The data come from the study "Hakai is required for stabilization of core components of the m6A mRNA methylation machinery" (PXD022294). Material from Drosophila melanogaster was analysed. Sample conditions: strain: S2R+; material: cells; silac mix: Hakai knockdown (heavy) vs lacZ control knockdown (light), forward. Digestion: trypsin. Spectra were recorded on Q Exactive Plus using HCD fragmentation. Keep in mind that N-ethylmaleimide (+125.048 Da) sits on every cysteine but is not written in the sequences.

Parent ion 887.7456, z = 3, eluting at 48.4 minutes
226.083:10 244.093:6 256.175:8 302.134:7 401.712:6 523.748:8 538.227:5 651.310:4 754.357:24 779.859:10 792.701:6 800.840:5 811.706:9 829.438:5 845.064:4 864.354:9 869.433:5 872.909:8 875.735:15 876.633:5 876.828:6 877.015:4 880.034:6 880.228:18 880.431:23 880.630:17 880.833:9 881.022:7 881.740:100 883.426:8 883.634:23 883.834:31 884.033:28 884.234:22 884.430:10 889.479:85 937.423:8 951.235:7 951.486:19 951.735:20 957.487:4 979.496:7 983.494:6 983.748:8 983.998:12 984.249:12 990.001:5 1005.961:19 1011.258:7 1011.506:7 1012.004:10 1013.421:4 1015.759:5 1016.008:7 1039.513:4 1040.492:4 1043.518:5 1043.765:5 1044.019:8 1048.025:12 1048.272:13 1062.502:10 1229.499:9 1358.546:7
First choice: EVGN(+0.98)HLHESVPVSNDEDENRVER (0.85)
Modifications: deamidation on N4; Molecular formula: C108H169N35O44; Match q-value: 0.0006; From protein: serine--tRNA ligase (SerRS, Q9VQL1); Position in protein: 136-158; Protein's organism: Drosophila melanogaster; Precursor neutral mass: 2660.215 Da; Residues whose order the peaks leave open: E1-V2, N4-H5, E8-V10, P11-D15, E16-D17, E18-R23
Matched peaks: {"y6^2+": 401.712, "y8^2+": 523.748, "b5": 538.227, "b6": 651.310, "y13^2+": 779.859, "y20^3+": 792.701, "y21^3+": 811.706, "p-H2O^3+": 881.740, "y16^2+": 937.423, "y17^2+": 1005.961, "y18^2+": 1062.502}